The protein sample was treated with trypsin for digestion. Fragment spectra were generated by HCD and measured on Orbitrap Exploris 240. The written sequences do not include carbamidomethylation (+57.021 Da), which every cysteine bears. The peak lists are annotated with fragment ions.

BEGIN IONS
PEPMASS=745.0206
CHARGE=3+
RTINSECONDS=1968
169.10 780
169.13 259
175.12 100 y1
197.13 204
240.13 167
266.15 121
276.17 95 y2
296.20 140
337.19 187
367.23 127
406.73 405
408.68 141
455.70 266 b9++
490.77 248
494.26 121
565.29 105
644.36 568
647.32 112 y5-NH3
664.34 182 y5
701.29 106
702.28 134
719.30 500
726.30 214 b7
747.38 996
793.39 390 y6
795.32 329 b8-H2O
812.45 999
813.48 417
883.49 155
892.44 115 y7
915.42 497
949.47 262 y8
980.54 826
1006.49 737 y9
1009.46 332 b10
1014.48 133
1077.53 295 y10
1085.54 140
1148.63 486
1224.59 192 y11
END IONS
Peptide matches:
- SEHDTGVSPVFAGGVEW[Dioxidation]AVTR: 0.85
- another sequence or form: 0.15
Modifications: dioxidation on W17
Chemical formula: C97H145N27O34
Calculated mass: 2232.0447 Da
Error: -2.1 ppm
Share of listed intensity explained: 29%
Bond coverage: 11 of 20
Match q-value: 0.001
Order not shown by the fragments: S1-V7, S8-P9, W17-V19